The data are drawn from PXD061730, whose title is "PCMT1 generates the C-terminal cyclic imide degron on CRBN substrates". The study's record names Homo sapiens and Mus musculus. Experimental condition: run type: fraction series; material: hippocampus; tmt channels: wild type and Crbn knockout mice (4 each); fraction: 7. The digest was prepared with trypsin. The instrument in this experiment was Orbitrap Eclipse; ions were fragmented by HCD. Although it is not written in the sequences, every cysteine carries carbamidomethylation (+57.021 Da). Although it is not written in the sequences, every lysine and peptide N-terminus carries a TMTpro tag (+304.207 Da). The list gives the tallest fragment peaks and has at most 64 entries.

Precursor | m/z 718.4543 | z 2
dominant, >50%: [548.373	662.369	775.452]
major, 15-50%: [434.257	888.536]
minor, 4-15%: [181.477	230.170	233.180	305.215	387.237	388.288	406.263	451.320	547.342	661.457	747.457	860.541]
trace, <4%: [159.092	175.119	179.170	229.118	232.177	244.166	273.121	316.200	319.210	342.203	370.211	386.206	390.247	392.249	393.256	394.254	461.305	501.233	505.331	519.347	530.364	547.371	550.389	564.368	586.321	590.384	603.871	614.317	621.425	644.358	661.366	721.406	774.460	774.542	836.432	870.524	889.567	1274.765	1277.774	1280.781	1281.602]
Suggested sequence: EIDLIPK, probability 99%
PTMs: only the fixed ones; Calculated mass: 1434.8943 Da; Share of listed intensity explained: 81%; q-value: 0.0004; Species: Mus musculus
Labelled peaks:
451.320 y1+
548.373 y2+
661.457 y3+
774.542 y4+
889.567 y5+
434.257 b1+
547.342 b2+
662.369 b3+
775.452 b4+
888.536 b5+
530.364 y2-H2O+
644.358 b3-H2O+
870.524 b5-H2O+
406.263 a1+
519.347 a2+
747.457 a4+
860.541 a5+
229.118 ID internal
342.203 IDL internal
305.215 tag ion